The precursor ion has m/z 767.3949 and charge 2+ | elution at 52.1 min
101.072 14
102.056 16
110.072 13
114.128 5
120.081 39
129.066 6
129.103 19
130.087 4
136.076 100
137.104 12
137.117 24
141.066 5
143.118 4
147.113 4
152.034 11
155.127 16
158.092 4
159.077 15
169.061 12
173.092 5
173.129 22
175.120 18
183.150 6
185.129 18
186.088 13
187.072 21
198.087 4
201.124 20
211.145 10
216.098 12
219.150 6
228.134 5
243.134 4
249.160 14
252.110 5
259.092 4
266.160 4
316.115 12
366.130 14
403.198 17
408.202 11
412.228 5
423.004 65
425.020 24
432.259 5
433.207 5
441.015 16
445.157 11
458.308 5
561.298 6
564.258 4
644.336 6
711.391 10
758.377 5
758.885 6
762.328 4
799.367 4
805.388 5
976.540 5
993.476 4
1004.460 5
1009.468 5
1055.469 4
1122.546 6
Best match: DAEELEK[Label:13C(6)15N(2)]WIQEK[Label:13C(6)15N(2)] - 99%
Modified residues: a heavy SILAC label on K7 and a heavy SILAC label on K12
Chemical formula: C55[13C]12H104N12[15N]4O24
Calculated monoisotopic mass: 1532.7693 Da
Matched intensity: 26%
Bond coverage: 8 of 11
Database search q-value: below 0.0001
Source protein: Spectrin alpha chain, non-erythrocytic 1 (SPTAN1, Q13813)
Position in protein: 52-63
Residues the ladder does not order: D1-A2, E6-K7, Q10-E11
Interpreted peaks: y1 +K[Label:13C(6)15N(2)] = 155.127 | y3 +QE = 412.228 | y5 +WI = 711.391 | y7 +EK[Label:13C(6)15N(2)] = 976.540 | b2 +DA = 187.072 | b3 +E = 316.115 | b4 +E = 445.157 | b8 = 1009.468 | b9 +I = 1122.546 | y1-18 = 137.117 | y2-18 = 266.160 | b2-18 = 169.061 | b7-18 = 805.388 | b7-18^2 = 403.198 | a2 = 159.077 | parent-18^2 = 758.377 | parent-17^2 = 758.885 | Imm-Q = 101.072 | Imm-E = 102.056

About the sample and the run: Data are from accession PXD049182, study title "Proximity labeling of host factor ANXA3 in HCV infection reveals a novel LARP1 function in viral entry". Sample details: organism: Homo sapiens; hepatitis C virus; strain: Huh7.5; material: cell lysate streptavidin pull-down; extract: biotinylated proteins, streptavidin enrichment, in-gel trypsin digest. Digest: trypsin. The measurements used Q Exactive as the mass spectrometer and HCD for fragmentation.